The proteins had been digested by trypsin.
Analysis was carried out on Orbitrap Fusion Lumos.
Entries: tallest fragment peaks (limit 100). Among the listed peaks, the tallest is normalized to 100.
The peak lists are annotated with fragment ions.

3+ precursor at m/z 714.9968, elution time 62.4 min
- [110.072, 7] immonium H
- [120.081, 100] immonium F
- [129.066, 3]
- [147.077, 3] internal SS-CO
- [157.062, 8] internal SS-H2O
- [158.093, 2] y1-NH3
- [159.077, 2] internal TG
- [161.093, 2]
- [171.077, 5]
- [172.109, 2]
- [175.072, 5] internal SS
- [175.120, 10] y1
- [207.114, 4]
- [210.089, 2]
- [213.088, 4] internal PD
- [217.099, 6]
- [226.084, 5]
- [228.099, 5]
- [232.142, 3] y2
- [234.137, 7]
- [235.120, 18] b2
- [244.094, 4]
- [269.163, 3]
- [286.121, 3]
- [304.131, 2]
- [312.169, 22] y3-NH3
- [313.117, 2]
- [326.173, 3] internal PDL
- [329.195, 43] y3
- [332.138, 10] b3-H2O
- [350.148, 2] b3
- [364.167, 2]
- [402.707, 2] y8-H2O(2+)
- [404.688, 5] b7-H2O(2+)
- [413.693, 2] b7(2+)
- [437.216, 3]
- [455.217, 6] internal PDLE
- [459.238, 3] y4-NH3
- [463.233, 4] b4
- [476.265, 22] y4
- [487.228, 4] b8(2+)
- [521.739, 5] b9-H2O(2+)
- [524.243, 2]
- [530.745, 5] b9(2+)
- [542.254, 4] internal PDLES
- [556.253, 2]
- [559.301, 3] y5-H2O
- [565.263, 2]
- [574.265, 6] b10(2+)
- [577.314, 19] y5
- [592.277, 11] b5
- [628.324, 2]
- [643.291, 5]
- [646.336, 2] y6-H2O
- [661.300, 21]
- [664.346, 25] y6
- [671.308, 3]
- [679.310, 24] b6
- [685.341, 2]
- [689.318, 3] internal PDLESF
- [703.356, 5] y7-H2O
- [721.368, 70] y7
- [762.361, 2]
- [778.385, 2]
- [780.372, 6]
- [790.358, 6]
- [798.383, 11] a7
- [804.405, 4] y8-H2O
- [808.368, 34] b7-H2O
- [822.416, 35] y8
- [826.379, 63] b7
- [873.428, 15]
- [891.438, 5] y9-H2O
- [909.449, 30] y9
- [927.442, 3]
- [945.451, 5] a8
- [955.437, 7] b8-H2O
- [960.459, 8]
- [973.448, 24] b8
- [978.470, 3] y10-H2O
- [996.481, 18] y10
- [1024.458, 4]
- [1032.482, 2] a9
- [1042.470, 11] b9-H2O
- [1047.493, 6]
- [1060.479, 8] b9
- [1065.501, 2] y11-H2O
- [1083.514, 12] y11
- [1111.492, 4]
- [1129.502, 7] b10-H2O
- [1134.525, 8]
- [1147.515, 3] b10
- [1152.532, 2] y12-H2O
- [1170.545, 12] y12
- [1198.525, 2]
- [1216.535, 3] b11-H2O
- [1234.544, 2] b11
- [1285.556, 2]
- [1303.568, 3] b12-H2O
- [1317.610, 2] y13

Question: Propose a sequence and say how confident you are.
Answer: {"HPDLESFFSSSSTGSTFPGR": "very high"}

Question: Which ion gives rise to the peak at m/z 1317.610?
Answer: The peak at m/z 1317.610 belongs to y13, i.e. the last 13 residues (FSSSSTGSTFPGR), charge 1+.

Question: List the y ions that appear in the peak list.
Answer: y1, y2, y3, y4, y5, y6, y7, y8, y9, y10, y11, y12 and y13.